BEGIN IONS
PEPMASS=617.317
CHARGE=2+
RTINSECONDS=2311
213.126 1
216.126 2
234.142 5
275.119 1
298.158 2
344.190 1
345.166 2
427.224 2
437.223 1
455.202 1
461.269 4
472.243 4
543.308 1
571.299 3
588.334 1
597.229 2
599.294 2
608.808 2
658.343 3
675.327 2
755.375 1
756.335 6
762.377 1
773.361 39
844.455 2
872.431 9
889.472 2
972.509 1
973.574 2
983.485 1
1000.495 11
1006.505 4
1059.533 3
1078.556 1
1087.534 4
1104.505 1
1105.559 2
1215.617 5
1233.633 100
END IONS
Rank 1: RWEVSDVQSK
Est. probability: 99%
Mods: none
Calculated monoisotopic mass: 1232.6149 Da
Cleavages seen: 6 of 9
Organism: Xenopus laevis
Observed mass: 1232.619 Da
Residues whose order the peaks leave open: R1-V4
Annotated peaks: 1233.633 -> precursor, 773.361 -> b6, 1000.495 -> b8, 872.431 -> b7, 756.335 -> b6-NH3, 234.142 -> y2, 1087.534 -> b9, 461.269 -> y4, 1059.533 -> y9-H2O, 658.343 -> b5, 571.299 -> b4, 608.808 -> precursor-NH3 2+, 344.190 -> y3-H2O, 437.223 -> y8-H2O 2+, 455.202 -> b3-NH3, 543.308 -> a4

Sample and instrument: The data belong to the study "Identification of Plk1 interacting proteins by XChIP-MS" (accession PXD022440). Taxonomy: Xenopus laevis. Cleavage enzyme: trypsin. For these measurements the instrument was TripleTOF 4600.